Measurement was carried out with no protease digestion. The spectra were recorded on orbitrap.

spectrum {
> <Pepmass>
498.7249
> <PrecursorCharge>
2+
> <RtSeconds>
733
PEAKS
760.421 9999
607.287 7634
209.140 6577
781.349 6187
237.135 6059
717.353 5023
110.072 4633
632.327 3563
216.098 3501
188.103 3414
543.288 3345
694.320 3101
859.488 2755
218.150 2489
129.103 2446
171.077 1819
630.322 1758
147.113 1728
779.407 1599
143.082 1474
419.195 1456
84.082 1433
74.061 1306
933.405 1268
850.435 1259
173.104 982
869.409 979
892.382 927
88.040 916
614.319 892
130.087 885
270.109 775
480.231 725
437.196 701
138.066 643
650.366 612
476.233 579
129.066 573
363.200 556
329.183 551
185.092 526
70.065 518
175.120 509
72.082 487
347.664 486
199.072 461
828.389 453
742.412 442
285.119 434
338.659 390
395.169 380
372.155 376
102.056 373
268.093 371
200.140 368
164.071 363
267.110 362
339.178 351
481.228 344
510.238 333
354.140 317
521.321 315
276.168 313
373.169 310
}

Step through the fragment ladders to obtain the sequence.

Given a precursor m/z of 498.7249 and a charge of 2+, the neutral mass equals 995.435 Da.

y series, read from the C-terminus, starting from water plus a proton (19.018):
y1 175.120: +156.102 = R
y2 276.168: +101.048 = T
y3 363.200: +87.032 = S
y4 510.238: +147.038 = M(+15.99)
y5 607.287: +97.049 = P
y6 694.320: +87.033 = S
y7 781.349: +87.029 = S
Intact peptide (MH+) less the final y ion: 215.09 = a gap that could be N + T, or Q + S

Putting the steps together: [215.09]SSPM[Oxidation]STR. This is not a full sequence.

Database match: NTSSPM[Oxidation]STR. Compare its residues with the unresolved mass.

The gap of 215.09 is NT, calculated 215.091.
The whole peptide comes to 995.434 Da, against 995.435 measured.

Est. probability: 99%
Peak assignments:
175.12	y1
276.17	y2
363.20	y3
510.24	y4
607.29	y5
694.32	y6
347.66	y6^2
781.35	y7
216.10	b2
543.29	y5-64
630.32	y6-64
338.66	y6-18^2
717.35	y7-64
199.07	b2-17
285.12	b3-18
372.16	b4-18
188.10	a2
70.07	imm P
74.06	imm T
Likely interfering peptide: HVKGVEEAK, charge 2, m/z 498.78; its peaks: y1 147.11, y2 218.15, b2 237.14, y4 476.23, b5 521.32, y6 632.33, b6 650.37, y7 760.42, b7 779.41, y8 859.49